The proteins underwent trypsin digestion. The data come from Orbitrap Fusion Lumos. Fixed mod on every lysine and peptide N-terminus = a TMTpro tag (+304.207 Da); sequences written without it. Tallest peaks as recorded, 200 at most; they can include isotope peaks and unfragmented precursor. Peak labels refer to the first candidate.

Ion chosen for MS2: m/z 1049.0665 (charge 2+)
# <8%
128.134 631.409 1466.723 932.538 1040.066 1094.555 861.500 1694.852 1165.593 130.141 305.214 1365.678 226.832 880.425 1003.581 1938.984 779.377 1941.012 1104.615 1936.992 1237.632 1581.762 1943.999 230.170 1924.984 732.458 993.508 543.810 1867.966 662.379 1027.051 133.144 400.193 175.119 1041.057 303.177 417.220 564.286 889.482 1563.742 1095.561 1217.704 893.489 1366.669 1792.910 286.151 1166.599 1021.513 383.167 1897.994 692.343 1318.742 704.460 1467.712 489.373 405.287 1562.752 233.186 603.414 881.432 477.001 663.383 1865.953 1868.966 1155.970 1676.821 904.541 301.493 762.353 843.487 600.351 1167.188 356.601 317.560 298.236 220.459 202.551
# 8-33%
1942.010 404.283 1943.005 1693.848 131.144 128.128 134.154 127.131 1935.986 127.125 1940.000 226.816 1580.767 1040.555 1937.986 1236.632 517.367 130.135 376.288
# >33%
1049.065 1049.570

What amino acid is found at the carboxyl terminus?
Arginine (R)

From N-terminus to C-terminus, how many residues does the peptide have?
It has 16 residues.

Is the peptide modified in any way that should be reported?
None.

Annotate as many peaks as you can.
175.119 (y1+); 303.177 (y2+); 417.220 (y3+); 564.286 (y4+); 692.343 (y5+); 779.377 (y6+); 880.425 (y7+); 993.508 (y8+); 1094.555 (y9+); 1165.593 (y10+); 1236.632 (y11+); 1365.678 (y12+); 1466.723 (y13+); 1580.767 (y14+); 1693.848 (y15+); 404.283 (b1+); 517.367 (b2+); 631.409 (b3+); 732.458 (b4+); 861.500 (b5+); 932.538 (b6+); 1003.581 (b7+); 1104.615 (b8+); 1217.704 (b9+); 1318.742 (b10+); 286.151 (y2-NH3+); 400.193 (y3-NH3+); 762.353 (y6-NH3+); 1562.752 (y14-H2O+); 1563.742 (y14-NH3+); 1676.821 (y15-NH3+); 843.487 (b5-H2O+); 376.288 (a1+); 489.373 (a2+); 603.414 (a3+); 704.460 (a4+); 904.541 (a6+); 1040.066 (precursor-H2O++); 1040.555 (precursor-NH3++); 1049.065 (precursor++); 305.214 (whole tag); 127.125 (reporter ion); 127.131 (reporter ion); 128.128 (reporter ion); 128.134 (reporter ion); 130.135 (reporter ion); 130.141 (reporter ion); 131.144 (reporter ion); 133.144 (reporter ion); 134.154 (reporter ion); 405.287 (b1+ iso1); 881.432 (y7+ iso1); 1041.057 (precursor-NH3++ iso1); 1049.570 (precursor++ iso1); 1095.561 (y9+ iso1); 1166.599 (y10+ iso1); 1237.632 (y11+ iso1); 1581.762 (y14+ iso1); 1694.852 (y15+ iso1)

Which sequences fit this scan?
VLNTEAATLTSQFNQR [0.99]

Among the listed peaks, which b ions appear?
b1, b2, b3, b4, b5, b6, b7, b8, b9 and b10.